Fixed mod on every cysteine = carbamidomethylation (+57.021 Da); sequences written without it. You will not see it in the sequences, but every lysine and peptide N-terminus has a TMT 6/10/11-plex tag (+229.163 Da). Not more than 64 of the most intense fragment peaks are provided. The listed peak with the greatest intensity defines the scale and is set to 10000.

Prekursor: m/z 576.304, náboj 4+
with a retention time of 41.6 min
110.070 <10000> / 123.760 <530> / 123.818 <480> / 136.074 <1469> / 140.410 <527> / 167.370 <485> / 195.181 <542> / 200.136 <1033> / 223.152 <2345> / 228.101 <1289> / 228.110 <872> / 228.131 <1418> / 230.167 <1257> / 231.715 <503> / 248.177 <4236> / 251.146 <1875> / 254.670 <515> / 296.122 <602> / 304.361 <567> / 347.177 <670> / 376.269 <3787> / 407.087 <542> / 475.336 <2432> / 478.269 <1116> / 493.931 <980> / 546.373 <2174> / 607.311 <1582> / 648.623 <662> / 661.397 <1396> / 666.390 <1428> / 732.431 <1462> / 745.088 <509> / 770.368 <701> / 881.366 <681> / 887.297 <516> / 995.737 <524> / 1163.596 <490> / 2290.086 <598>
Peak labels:
376.27,y_1
475.34,y_2
546.37,y_3
661.40,y_4
110.07,imm H
136.07,imm Y
Top candidate: HLNLEYHSSM[Oxidation]IADAVK [probable, 90%]
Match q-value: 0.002 | From protein: Isocitrate dehydrogenase [NAD] subunit, mitochondrial (Idh3b, Q91VA7) | Residues: 334-349 | Measured neutral mass: 2301.187 Da | Residues whose order the peaks leave open: H1-A12

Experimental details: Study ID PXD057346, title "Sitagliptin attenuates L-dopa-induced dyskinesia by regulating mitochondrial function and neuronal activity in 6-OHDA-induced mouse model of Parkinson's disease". Sample source (organism): Mus musculus. Conditions of this sample: run type: fraction series; material: striatum; mixed conditions: vehicle + L-dopa and sitagliptin + L-dopa; fraction: fraction 07. Cleaved with trypsin. Instrument and fragmentation method: Orbitrap Exploris 240, HCD.